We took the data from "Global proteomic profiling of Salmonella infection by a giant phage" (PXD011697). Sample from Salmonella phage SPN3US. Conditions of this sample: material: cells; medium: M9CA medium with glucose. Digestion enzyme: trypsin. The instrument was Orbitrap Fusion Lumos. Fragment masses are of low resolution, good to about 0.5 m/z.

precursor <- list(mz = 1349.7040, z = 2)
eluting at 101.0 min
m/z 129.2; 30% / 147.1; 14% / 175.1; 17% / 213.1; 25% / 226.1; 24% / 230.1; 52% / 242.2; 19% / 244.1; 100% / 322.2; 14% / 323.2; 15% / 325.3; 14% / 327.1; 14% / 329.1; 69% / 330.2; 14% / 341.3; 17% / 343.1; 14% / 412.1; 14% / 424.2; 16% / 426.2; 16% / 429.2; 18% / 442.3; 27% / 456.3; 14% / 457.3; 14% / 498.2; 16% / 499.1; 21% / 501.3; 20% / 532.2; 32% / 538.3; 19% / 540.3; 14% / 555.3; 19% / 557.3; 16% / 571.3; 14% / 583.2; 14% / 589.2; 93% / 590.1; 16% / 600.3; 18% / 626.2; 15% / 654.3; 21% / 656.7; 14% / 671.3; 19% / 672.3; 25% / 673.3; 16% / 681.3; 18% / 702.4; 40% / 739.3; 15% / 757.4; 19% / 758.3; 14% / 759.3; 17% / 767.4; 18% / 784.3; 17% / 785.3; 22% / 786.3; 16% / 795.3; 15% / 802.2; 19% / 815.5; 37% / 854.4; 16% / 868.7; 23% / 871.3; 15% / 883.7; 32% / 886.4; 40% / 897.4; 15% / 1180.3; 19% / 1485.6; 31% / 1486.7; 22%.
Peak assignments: 589.2 y7; 329.1 b3; 230.1 b2; 702.4 y8; 886.4 y10; 815.5 y9; 532.2 y6; 1485.6 y16; 442.3 b4; 672.3 b6; 213.1 b2-NH3; 785.3 b7; 1486.7 y16 iso1; 654.3 b6-H2O; 757.4 a7; 767.4 b7-H2O; 557.3 b5; 854.4 b8-H2O; 590.1 y7 iso1; 424.2 b4-H2O; 147.1 y1; 571.3 y7-H2O; 540.3 b5-NH3
Best match: TQVLN(+0.98)DISLDIPSGQMVALLGPSGSGK
Conf.: 55%
Close rivals: TQVLNDISLDIPSGQ(+0.98)MVALLGPSGSGK (confidence 35%)
The site of the modification is ambiguous.
Neutral mass: 2697.393 Da